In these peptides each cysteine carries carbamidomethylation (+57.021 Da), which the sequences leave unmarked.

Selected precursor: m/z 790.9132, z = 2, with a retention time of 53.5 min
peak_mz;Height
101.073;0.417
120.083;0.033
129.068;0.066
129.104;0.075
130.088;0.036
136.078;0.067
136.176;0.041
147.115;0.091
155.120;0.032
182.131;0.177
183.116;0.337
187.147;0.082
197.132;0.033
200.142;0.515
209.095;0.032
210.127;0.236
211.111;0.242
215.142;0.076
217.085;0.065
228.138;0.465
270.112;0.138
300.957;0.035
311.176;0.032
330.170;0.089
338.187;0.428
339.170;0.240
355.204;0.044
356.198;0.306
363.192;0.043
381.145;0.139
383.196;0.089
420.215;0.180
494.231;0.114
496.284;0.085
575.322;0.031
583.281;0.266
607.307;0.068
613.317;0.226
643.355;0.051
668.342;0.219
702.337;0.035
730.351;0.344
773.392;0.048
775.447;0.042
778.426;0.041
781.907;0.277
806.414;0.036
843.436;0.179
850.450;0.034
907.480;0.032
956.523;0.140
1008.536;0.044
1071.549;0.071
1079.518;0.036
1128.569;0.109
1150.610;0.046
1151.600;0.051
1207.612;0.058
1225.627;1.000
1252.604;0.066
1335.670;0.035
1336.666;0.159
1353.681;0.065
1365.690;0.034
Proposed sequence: QVQPGDLLFYGSEK
Confidence: 0.99
Molecular formula: C72H109N17O23
Calculated mass: 1579.7882 Da
Intensity explained: 78%
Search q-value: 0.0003
Protein's organism: Brochothrix thermosphacta
Neutral mass: 1579.812 Da
Peaks accounted for: a1 at 101.073 | F immonium at 120.083 | y1-H2O at 129.104 | y1-NH3 at 130.088 | Y immonium at 136.078 | y1 at 147.115 | a2 at 200.142 | b2-H2O at 210.127 | b2-NH3 at 211.111 | internal SE at 217.085 | b2 at 228.138 | internal PGD at 270.112 | b3-H2O at 338.187 | b3-NH3 at 339.170 | b3 at 356.198 | y3 at 363.192 | internal PGDL at 383.196 | y4 at 420.215 | internal PGDLL at 496.284 | y5 at 583.281 | y11^2+ at 613.317 | internal PGDLLF at 643.355 | y12-H2O^2+ at 668.342 | y6 at 730.351 | parent-H2O^2+ at 781.907 | y7 at 843.436 | y8 at 956.523 | y9 at 1071.549 | y10 at 1128.569 | y11-H2O at 1207.612 | y11 at 1225.627 | y12-H2O at 1335.670 | y12-NH3 at 1336.666 | y12 at 1353.681

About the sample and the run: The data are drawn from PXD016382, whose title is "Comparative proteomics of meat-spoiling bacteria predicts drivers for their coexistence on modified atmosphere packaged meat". The digesting enzyme was trypsin. Instrument used: Q Exactive HF-X. Fragmentation used: HCD.